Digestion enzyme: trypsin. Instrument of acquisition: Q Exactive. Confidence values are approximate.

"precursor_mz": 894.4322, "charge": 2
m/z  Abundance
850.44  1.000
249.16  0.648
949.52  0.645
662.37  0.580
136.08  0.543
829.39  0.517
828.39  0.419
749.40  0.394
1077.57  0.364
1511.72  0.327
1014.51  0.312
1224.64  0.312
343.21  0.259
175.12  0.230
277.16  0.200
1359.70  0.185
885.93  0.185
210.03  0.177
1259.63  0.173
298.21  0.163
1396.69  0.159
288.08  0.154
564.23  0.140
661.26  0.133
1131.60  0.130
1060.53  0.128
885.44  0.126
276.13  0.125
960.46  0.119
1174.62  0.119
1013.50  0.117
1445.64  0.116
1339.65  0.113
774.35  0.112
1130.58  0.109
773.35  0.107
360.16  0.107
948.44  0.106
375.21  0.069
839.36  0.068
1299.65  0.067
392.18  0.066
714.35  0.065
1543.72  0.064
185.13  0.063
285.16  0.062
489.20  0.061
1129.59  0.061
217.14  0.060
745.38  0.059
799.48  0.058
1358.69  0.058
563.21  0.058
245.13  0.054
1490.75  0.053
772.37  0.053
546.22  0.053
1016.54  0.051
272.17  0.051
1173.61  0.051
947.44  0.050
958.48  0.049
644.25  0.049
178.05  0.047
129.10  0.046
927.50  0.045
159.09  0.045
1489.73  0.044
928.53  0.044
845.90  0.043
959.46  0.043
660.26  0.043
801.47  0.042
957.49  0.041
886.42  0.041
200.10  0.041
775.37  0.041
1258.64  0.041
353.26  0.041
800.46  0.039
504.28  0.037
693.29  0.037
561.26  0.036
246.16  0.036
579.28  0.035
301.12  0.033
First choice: YLDGDFQVTSPGSFVR
Confidence in the match: 0.99
Modifications: none
Explained intensity: 54%
Cleavages seen: 10 of 15
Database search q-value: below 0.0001
Precursor neutral mass: 1786.850 Da
Stretches of unproven order: Y1-L2, P11-V15
Explained peaks: 136.08 is imm(Y), 175.12 is y1, 249.16 is a2, 276.13 is FQ internal, 277.16 is b2, 288.08 is DGD internal, 375.21 is FQV internal, 392.18 is b3, 546.22 is b5-H2O, 564.23 is b5, 662.37 is y6, 693.29 is b6-H2O, 749.40 is y7, 839.36 is b7, 850.44 is y8, 885.44 is precursor-H2O^2, 885.93 is precursor-NH3^2, 949.52 is y9, 1060.53 is y10-NH3, 1077.57 is y10, 1224.64 is y11, 1339.65 is y12, 1396.69 is y13, 1511.72 is y14